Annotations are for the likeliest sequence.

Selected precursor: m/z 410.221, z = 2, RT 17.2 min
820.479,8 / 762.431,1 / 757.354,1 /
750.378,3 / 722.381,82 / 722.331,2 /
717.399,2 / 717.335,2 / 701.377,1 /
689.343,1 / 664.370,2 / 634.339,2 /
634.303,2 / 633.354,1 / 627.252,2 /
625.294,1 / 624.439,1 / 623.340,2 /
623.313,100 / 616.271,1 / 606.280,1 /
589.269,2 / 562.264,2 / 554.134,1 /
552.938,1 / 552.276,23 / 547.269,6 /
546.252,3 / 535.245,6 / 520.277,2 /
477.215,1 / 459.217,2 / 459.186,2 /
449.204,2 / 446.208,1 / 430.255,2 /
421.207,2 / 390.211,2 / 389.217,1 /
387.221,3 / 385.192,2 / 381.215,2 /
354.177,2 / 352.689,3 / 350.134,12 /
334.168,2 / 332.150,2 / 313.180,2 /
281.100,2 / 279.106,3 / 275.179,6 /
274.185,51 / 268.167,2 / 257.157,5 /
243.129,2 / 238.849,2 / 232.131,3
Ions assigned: {"274.185": "y2", "389.217": "y3", "552.276": "y4", "623.313": "y5", "722.381": "y6", "268.167": "b3", "546.252": "b5", "257.157": "y2-NH3", "535.245": "y4-NH3", "606.280": "y5-NH3", "352.689": "y6-H2O²⁺", "350.134": "int. AYD", "449.204": "int. VAYD"}
Putative peptide: PVAYDVR (very strong, 99%)
Modified residues: none
Molecular formula: C37H58N10O11
Protein: Acyl-acyl carrier protein synthetase (CCNA_01807, A0A0H3C7G6)
Location: 2-8

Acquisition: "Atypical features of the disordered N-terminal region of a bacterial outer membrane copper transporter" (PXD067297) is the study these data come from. Source organism: Caulobacter vibrioides NA1000. The protease here was trypsin. Mass spectrometer used: timsTOF Pro.